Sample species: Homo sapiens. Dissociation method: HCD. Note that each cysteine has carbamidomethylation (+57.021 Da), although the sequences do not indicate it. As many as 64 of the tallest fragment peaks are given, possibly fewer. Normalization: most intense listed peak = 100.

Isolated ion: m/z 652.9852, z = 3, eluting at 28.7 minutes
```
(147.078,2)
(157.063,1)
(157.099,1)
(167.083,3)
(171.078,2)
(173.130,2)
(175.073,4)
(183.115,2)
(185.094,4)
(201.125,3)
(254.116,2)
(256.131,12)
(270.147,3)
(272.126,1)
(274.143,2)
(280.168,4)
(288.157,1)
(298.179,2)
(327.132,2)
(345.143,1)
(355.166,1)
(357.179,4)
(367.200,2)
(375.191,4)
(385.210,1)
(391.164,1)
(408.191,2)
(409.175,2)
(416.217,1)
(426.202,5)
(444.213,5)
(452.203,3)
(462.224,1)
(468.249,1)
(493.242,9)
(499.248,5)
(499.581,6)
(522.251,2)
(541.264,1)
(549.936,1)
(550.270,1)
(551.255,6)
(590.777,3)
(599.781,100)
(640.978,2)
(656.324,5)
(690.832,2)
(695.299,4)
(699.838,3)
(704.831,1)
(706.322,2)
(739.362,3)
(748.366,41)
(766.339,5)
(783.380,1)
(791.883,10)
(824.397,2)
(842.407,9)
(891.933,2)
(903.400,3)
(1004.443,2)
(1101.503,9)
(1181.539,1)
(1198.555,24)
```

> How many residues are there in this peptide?
Residues: 20.

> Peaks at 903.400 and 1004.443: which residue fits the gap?
Subtraction gives 101.043, which matches the residue mass of threonine (T) (101.048).

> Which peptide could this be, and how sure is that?
SSVTSPSLPPTHASDSGSSR
Assignment confidence: confident, 99%

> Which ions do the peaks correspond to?
y5 (493.242); y7 (695.299); y8 (766.339); y9 (903.400); y9 2+ (452.203); y10 (1004.443); y11 (1101.503); y11 2+ (551.255); y12 (1198.555); y12 2+ (599.781); y13 2+ (656.324); y14 2+ (699.838); y15 2+ (748.366); y16 2+ (791.883); y17 2+ (842.407); y18 2+ (891.933); b2 (175.073); b3 (274.143); b4 (375.191); b5 (462.224); y12-H2O 2+ (590.777); y14-H2O 2+ (690.832); y15-H2O 2+ (739.362); b2-H2O (157.063); b3-H2O (256.131); b4-H2O (357.179); b5-H2O (444.213); b6-H2O (541.264); a2 (147.078); int(SP-CO) (157.099); int(SP-H2O) (167.083); int(VT-CO) (173.130); int(VT-H2O) (183.115); int(SP) (185.094); int(VT) (201.125); int(SPS-H2O) (254.116); int(SVT-H2O) (270.147); int(SPS) (272.126); int(PSL-H2O) (280.168); int(SVT) (288.157); int(PSL) (298.179); int(VTSP) (385.210)

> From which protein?
Toll/interleukin-1 receptor domain-containing adapter protein (TIRAP, P58753), residues 62 to 81.

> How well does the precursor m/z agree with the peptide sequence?
The mass error is +7.8 ppm, as the calculated m/z is 652.9801.

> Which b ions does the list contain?
b2, b3, b4 and b5.